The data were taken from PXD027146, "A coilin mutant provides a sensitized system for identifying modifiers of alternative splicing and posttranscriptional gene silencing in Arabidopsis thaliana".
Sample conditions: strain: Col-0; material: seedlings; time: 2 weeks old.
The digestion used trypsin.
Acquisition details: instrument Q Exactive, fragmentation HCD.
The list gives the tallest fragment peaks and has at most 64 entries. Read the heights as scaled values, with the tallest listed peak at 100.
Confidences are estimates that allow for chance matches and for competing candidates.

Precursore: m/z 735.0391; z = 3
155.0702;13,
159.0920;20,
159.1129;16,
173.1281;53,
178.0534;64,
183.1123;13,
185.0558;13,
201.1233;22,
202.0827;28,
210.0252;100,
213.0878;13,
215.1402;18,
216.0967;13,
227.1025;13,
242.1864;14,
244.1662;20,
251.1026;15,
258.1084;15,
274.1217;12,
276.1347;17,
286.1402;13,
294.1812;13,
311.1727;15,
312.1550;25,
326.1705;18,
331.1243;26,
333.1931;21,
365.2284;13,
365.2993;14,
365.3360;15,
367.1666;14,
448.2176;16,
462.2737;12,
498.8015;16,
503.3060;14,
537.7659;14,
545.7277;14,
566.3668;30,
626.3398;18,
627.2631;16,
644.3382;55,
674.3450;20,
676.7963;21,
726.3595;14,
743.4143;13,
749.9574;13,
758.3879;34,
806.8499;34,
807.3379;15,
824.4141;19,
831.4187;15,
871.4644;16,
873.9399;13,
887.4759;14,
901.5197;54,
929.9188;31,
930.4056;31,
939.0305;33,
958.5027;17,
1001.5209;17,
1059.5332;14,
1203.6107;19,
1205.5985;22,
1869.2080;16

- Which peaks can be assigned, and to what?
  644.3382,y5
758.3879,y6
202.0827,b2
331.1243,b3
312.1550,int(PVD)
333.1931,y2
159.0920,imm W
626.3398,y5-H2O
1001.5209,y17²⁺
958.5027,y8
871.4644,y7
448.2176,y3
311.1727,int(NPV)
831.4187,b7
887.4759,y15²⁺
1059.5332,y9
185.0558,b2-NH3
216.0967,y3-NH3²⁺

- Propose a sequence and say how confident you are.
  SNEVC(+57.02)LKLEATSLNPVDWK [99%]